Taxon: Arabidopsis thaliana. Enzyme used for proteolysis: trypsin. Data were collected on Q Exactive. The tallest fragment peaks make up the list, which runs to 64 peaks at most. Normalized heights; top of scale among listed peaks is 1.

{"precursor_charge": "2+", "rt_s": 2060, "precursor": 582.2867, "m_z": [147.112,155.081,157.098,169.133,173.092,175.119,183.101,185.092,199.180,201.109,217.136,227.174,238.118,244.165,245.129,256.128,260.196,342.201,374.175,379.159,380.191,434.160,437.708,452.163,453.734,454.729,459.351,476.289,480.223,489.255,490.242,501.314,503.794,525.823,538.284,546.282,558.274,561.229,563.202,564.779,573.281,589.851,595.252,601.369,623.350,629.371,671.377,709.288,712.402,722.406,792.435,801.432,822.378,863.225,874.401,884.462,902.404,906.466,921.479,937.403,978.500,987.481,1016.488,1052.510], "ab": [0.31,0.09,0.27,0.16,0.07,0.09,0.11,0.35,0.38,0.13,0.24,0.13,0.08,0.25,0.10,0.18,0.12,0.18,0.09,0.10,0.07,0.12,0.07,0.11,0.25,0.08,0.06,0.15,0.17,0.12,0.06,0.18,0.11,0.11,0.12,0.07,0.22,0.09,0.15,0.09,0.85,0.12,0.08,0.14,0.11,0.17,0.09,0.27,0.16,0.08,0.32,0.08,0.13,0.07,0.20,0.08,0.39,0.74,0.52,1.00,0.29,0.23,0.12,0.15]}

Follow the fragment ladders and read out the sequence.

The precursor ion at m/z 582.2867 carries charge 2+, so its neutral mass is 1162.559 Da.

From the C-terminus, the y series, with water plus one proton (19.018) as its origin:
y1 175.119: +156.101 = R
y(n) 480.223: +305.104 = unidentified residues
y(n) 595.252: +115.029 = D
y(n) 709.288: +114.036 = N
y(n) 822.378: +113.090 = L/I
y(n) 937.403: +115.025 = D
The whole peptide (MH+) lies 226.16 above the last y ion, matching possibly L/I + L/I

From the N-terminus, the b series, with one proton (1.007) as its origin:
b2 227.174: +226.167 = possibly L/I + L/I
b3 342.201: +115.027 = D

What the steps support is (226.167 Da)DLND(305.104 Da)R; they leave the rest open. L stands for leucine or isoleucine, which have the same mass.

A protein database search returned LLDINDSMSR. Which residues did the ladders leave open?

LL accounts for the 226.167 gap (calc. 226.168).
SMS accounts for the 305.104 gap (calc. 305.105).
The whole peptide comes to 1162.565 Da, against 1162.559 measured.

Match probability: 90%
Fragment matches: 937.403 y8; 573.281 precursor-H2O^2; 199.180 a2; 709.288 y6; 342.201 b3; 480.223 y4; 227.174 b2; 822.378 y7; 175.119 y1; 595.252 y5